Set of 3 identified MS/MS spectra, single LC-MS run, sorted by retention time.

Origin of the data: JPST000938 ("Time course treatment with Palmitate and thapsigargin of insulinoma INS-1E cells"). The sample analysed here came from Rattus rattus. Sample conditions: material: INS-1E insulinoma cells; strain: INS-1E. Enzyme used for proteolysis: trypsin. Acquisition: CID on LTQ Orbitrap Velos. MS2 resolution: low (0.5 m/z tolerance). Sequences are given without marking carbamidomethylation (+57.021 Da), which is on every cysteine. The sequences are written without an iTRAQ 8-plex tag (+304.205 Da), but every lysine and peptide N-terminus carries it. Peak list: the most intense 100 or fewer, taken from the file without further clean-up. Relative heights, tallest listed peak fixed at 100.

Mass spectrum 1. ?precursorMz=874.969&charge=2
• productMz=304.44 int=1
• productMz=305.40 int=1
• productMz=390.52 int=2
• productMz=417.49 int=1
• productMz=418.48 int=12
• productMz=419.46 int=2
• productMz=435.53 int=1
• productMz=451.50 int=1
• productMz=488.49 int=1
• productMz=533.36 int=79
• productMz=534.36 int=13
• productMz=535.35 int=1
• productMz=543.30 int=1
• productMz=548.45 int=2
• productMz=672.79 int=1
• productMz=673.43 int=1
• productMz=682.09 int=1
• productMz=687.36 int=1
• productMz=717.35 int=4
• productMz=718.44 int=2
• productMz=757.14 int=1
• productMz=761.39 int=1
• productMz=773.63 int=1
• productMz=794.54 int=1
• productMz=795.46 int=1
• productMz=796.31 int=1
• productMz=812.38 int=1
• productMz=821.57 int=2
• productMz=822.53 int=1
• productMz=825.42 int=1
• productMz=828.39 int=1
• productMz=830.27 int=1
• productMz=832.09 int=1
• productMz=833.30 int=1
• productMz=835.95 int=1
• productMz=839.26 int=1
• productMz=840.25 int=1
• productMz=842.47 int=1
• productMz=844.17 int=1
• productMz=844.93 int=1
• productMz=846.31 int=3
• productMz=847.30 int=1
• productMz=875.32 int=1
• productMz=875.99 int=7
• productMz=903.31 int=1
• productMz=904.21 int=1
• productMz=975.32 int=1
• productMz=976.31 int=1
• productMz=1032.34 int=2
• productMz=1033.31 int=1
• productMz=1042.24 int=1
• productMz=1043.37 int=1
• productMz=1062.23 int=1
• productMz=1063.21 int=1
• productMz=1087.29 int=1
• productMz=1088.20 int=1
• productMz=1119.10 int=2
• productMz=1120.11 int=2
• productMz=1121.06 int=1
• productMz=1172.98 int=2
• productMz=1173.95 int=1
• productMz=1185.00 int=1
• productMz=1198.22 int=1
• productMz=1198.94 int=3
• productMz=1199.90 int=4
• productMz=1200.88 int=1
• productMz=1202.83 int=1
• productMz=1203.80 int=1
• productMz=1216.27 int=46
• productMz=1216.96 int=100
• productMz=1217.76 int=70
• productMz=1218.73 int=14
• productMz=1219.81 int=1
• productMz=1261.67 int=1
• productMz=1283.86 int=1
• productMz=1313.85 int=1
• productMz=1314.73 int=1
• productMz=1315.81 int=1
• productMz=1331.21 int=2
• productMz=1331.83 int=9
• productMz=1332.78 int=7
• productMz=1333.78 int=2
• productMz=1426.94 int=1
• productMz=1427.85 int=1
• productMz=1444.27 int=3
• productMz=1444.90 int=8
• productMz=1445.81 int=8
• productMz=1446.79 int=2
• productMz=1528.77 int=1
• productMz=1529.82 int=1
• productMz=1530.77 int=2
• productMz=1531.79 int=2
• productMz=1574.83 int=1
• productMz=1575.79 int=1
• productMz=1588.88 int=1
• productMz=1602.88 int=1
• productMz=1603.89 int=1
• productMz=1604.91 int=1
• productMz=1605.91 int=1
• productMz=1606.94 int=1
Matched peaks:
717.35	y6
846.31	y7 +E
1216.96	y11
1331.83	y12 +D
418.48	b1 +L
533.36	b2 +D
419.46	b1 M+1
534.36	b2 M+1
718.44	y6 M+1
847.30	y7 M+1
1332.78	y12 M+1
Candidates:
- LDPGSEETQTLVR | 0.99
Bonds covered: 4 of 12; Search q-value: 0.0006; Order taken from the database: P3-E6, T8-R13

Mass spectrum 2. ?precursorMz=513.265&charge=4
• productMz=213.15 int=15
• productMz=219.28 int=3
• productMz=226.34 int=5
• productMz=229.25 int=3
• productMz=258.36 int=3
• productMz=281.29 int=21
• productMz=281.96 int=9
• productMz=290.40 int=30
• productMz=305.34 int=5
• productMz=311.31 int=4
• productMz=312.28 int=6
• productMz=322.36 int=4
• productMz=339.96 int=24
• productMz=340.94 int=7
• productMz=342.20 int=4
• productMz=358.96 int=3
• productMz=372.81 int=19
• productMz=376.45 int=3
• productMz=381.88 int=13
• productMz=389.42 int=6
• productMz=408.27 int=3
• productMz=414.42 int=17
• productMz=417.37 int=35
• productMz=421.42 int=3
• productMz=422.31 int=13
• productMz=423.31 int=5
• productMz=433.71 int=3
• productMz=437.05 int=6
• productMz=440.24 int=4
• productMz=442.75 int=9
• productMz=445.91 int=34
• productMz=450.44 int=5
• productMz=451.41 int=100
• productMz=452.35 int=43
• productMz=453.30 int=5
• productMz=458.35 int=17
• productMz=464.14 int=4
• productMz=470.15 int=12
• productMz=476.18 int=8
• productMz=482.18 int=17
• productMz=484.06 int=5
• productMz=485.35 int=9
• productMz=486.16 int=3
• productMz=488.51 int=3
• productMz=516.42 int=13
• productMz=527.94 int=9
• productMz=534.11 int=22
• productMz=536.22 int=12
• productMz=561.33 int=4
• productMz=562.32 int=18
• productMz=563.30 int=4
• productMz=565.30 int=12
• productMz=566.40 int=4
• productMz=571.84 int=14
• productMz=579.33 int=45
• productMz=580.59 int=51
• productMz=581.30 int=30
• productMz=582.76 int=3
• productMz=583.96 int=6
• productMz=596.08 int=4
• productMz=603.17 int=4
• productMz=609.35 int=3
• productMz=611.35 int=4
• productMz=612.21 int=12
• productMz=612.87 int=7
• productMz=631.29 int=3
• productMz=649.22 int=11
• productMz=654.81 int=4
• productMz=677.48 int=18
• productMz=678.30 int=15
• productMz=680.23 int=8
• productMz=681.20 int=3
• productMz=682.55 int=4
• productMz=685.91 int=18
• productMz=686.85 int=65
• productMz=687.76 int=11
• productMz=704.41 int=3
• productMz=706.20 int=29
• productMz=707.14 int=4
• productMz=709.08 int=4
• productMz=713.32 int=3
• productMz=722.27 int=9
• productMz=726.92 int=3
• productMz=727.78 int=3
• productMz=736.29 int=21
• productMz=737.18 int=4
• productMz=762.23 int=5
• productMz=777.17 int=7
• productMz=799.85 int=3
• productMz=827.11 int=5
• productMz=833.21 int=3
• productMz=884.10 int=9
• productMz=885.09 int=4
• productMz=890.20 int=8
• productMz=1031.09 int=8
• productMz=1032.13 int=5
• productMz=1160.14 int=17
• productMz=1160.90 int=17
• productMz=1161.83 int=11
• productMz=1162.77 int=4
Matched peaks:
451.41	y1 +K
579.33	y2 +Q
290.40	y2²⁺
339.96	y3²⁺ +V
445.91	y5²⁺ +PD
583.96	y7²⁺ +FE
612.21	y8²⁺ +G
685.91	y9²⁺ +M[+15.9949]
565.30	b2 +M[+15.9949]I
680.23	b3 +D
516.42	b6²⁺ +M[+15.9949]GF
580.59	b7²⁺ +E
686.85	b9²⁺ +PD
736.29	b10²⁺ +V
562.32	y2-NH3
571.84	b7-H2O²⁺
563.30	y2-NH3 M+1
566.40	b2 M+1
681.20	b3 M+1
Candidates:
- M[+15.9949]IDM[+15.9949]GFEPDVQK | 0.99
Bonds covered: 9 of 11; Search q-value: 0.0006; Order taken from the database: M1-I2, P8-D9

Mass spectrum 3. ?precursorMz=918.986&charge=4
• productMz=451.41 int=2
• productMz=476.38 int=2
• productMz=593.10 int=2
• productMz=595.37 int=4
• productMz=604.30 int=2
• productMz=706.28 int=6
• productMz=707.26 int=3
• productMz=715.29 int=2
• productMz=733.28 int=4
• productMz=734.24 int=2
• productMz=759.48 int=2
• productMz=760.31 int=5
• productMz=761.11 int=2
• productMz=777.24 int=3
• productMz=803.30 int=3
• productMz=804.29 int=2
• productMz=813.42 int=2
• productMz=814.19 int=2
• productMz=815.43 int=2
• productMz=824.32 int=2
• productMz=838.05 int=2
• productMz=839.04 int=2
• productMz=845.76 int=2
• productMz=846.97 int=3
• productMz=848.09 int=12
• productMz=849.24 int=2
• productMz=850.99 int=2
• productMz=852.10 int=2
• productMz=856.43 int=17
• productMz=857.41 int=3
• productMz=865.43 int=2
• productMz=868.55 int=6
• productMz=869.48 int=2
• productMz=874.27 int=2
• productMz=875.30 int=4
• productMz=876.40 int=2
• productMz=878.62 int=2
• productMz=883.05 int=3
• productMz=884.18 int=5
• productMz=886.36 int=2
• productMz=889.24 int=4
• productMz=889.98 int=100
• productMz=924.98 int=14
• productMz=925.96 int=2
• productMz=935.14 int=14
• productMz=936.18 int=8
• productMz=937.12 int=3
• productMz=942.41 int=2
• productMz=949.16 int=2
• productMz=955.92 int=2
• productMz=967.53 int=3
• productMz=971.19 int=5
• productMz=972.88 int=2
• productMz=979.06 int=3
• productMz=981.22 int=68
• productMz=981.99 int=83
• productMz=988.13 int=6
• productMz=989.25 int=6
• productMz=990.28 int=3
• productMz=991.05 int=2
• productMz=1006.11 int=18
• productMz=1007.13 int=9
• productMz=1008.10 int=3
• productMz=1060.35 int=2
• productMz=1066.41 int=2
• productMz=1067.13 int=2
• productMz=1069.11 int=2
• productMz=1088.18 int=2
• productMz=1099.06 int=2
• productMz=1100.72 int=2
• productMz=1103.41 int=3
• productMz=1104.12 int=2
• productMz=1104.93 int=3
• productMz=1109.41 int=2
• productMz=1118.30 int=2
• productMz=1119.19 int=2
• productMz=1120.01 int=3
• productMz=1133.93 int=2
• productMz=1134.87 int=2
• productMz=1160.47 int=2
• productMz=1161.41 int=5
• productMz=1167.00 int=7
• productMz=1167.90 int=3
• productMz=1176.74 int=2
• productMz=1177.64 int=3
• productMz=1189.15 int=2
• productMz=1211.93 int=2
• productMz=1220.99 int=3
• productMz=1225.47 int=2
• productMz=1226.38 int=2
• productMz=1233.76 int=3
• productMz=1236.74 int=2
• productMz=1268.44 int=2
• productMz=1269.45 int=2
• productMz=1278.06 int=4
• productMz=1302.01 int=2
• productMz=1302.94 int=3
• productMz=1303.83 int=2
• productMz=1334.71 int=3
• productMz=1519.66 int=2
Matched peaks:
733.28	y6
848.09	y7 +D
935.14	y8 +S
1006.11	y9 +A
856.43	y15²⁺
1519.66	b8
924.98	b11²⁺ +SEI
981.99	b12²⁺ +I
1103.41	b14²⁺ +PM[+15.9949]
734.24	y6 M+1
849.24	y7 M+1
936.18	y8 M+1
1007.13	y9 M+1
Candidates:
- VLELDNVKSEIIPM[+15.9949]FSNLASDEQDSVR | 0.99
Bonds covered: 8 of 26; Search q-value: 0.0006; Order taken from the database: V1-K8, S9-I11, P13-M14, F15-L18, E22-R27